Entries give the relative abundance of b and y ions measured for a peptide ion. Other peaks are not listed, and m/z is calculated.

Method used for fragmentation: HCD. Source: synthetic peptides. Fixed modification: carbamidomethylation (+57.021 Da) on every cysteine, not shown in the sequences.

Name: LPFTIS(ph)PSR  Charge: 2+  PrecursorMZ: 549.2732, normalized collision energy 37
[
984.455   60 <y8>
887.402   300 <y7>
740.334   440 <y6>
639.286   100 <y5>
526.202   140 <y4>
492.731   230 <y8^2>
459.260   60 <b4>
359.204   1000 <y3>
358.213   60 <b3>
262.151   80 <y2>
211.144   340 <b2>
175.119   340 <y1>
]

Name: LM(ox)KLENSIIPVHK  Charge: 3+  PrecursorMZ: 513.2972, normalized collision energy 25
[
1058.591   30 <b9>
945.507   270 <b8>
832.423   90 <b7>
793.493   110 <y7>
745.391   70 <b6>
712.900   70 <y12^2>
706.461   50 <y6>
696.389   30 <b12^2>
639.382   80 <y11^2>
593.377   330 <y5>
529.799   50 <b9^2>
480.293   1000 <y4>
473.257   130 <b8^2>
416.715   60 <b7^2>
397.250   60 <y7^2>
383.240   20 <y3>
373.199   50 <b6^2>
353.734   20 <y6^2>
297.192   70 <y5^2>
284.172   100 <y2>
261.127   30 <b2>
240.650   90 <y4^2>
147.113   40 <y1>
]

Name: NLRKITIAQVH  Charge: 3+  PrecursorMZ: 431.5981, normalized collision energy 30
[
1038.642   40 <b9>
910.583   40 <b8>
839.546   20 <b7>
781.457   20 <y7>
726.462   90 <b6>
668.373   230 <y6>
625.414   140 <b5>
589.872   50 <y10^2>
569.359   20 <b10^2>
567.325   280 <y5>
533.330   80 <y9^2>
519.825   60 <b9^2>
512.330   400 <b4>
455.795   50 <b8^2>
454.241   770 <y4>
384.235   40 <b3>
383.204   100 <y3>
363.735   80 <b6^2>
284.166   60 <y5^2>
255.145   340 <y2>
228.134   60 <b2>
156.077   1000 <y1>
]

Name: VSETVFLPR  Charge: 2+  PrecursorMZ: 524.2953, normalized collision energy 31
[
948.515   520 <y8>
861.483   510 <y7>
732.440   610 <y6>
631.393   440 <y5>
532.324   1000 <y4>
417.198   110 <b4>
385.256   260 <y3>
366.724   10 <y6^2>
316.200   20 <y5^2>
316.150   30 <b3>
272.172   290 <y2>
266.666   20 <y4^2>
187.108   270 <b2>
175.119   30 <y1>
]

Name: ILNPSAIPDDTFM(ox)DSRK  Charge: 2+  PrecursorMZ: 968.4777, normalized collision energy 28
[
1595.737   80 <y14>
1498.684   30 <y13>
1411.652   40 <y12>
1340.615   130 <y11>
1227.531   1000 <y10>
1015.451   70 <y8>
911.936   40 <y16^2>
900.424   90 <y7>
855.394   280 <y15^2>
799.377   20 <y6>
798.372   530 <y14^2>
709.424   220 <b7>
670.811   20 <y11^2>
614.269   60 <y10^2>
596.340   250 <b6>
525.303   20 <b5>
390.246   80 <y3>
341.218   230 <b3>
227.175   120 <b2>
]

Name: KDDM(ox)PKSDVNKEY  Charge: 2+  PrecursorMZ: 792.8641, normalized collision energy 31
[
1274.604   33 <b11>
1226.572   50 <y10>
1146.510   183 <b10>
1079.537   133 <y9>
1032.467   117 <b9>
933.398   133 <b8>
854.389   50 <y7>
767.357   33 <y6>
731.339   67 <b6>
728.817   67 <y12^2>
702.327   1000 <b12^2>
671.303   117 <y11^2>
652.330   100 <y5>
637.806   683 <b11^2>
613.790   17 <y10^2>
573.758   50 <b10^2>
553.262   83 <y4>
540.272   33 <y9^2>
516.737   33 <b9^2>
506.192   133 <b4>
439.219   200 <y3>
359.156   217 <b3>
311.124   17 <y2>
244.129   67 <b2>
182.081   17 <y1>
]

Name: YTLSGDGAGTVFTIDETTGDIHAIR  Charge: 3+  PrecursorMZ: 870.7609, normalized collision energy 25
[
1588.797   90 <y14>
1441.728   120 <y13>
1340.680   100 <y12>
1227.596   270 <y11>
1224.106   70 <y24^2>
1173.582   580 <y23^2>
1117.040   1000 <y22^2>
1112.569   180 <y10>
1073.524   710 <y21^2>
1045.013   170 <y20^2>
1022.479   30 <b11>
987.500   420 <y19^2>
983.527   150 <y9>
958.989   140 <y18^2>
923.471   450 <y17^2>
894.960   90 <y16^2>
882.479   140 <y8>
844.436   130 <y15^2>
794.902   150 <y14^2>
781.432   130 <y7>
721.368   110 <y13^2>
637.283   30 <b6>
614.302   70 <y11^2>
609.383   70 <y5>
496.299   90 <y4>
465.234   100 <b4>
359.240   70 <y3>
288.203   40 <y2>
265.118   220 <b2>
175.119   80 <y1>
]

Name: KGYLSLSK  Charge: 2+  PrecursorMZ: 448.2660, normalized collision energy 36
[
767.430   636 <y7>
749.419   106 <b7>
710.408   151 <y6>
662.387   91 <b6>
549.303   197 <b5>
547.345   273 <y5>
462.271   136 <b4>
434.261   591 <y4>
349.187   106 <b3>
347.229   288 <y3>
234.145   1000 <y2>
186.124   76 <b2>
147.113   591 <y1>
]

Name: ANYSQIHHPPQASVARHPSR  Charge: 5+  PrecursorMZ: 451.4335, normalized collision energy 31
[
788.914   40 <y14^2>
720.384   260 <y13^2>
693.680   30 <b19^3>
690.024   10 <y18^3>
652.364   750 <y5>
651.855   1000 <y12^2>
635.670   210 <y17^3>
606.659   40 <y16^3>
603.329   350 <y11^2>
573.278   10 <b10^2>
563.973   50 <y15^3>
554.802   90 <y10^2>
526.278   100 <y14^3>
496.263   40 <y4>
490.773   200 <y9^2>
480.592   80 <y13^3>
455.254   110 <y8^2>
434.906   400 <y12^3>
411.738   40 <y7^2>
402.555   90 <y11^3>
362.204   20 <y6^2>
359.204   60 <y3>
262.151   20 <y2>
186.087   90 <b2>
180.106   40 <y3^2>
175.119   100 <y1>
]

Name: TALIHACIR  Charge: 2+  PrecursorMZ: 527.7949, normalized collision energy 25
[
882.498   150 <y7>
880.471   40 <b8>
769.414   350 <y6>
656.330   1000 <y5>
607.356   50 <b6>
536.319   130 <b5>
519.271   430 <y4>
477.271   150 <y8^2>
448.234   100 <y3>
441.753   650 <y7^2>
399.260   110 <b4>
385.211   390 <y6^2>
328.668   380 <y5^2>
286.176   540 <b3>
175.119   40 <y1>
173.092   200 <b2>
]

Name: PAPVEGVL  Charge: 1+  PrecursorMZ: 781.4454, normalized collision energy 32
[
684.393   100 <y7>
650.351   370 <b7>
613.356   1000 <y6>
551.282   380 <b6>
516.303   20 <y5>
494.261   340 <b5>
417.234   140 <y4>
365.218   420 <b4>
266.150   320 <b3>
231.170   50 <y2>
169.097   410 <b2>
132.102   40 <y1>
]

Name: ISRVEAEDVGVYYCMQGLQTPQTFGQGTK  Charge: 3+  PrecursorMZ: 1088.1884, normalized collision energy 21
[
1481.727   95 <b13>
1362.701   238 <y13>
1318.664   143 <b12>
1192.596   333 <y11>
1155.600   381 <b11>
1150.538   333 <b20^2>
1132.527   48 <y20^2>
1100.014   190 <b19^2>
1064.537   524 <y10>
1056.532   143 <b10>
1054.482   95 <y18^2>
1035.985   190 <b18^2>
999.511   190 <b9>
979.443   190 <b17^2>
972.951   95 <y17^2>
963.489   1000 <y9>
950.932   95 <b16^2>
900.442   95 <b8>
785.415   48 <b7>
738.378   143 <y7>
681.854   48 <y13^2>
637.330   143 <y6>
532.772   48 <y10^2>
490.262   333 <y5>
482.248   143 <y9^2>
305.182   143 <y3>
]

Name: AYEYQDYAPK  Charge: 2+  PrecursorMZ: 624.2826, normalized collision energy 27
[
1176.521   30 <y9>
1013.457   1000 <y8>
1004.400   20 <b8>
933.362   20 <b7>
884.415   810 <y7>
770.299   90 <b6>
721.352   320 <y6>
593.293   210 <y5>
588.764   70 <y9^2>
527.214   20 <b4>
478.266   140 <y4>
442.711   40 <y7^2>
364.150   220 <b3>
315.203   200 <y3>
244.166   410 <y2>
235.108   650 <b2>
147.113   30 <y1>
]

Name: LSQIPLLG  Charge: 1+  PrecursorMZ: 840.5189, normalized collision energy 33
[
765.487   40 <b7>
652.403   130 <b6>
539.319   90 <b5>
512.344   90 <y5>
442.266   210 <b4>
399.260   1000 <y4>
329.182   660 <b3>
302.207   80 <y3>
201.123   20 <b2>
189.123   120 <y2>
]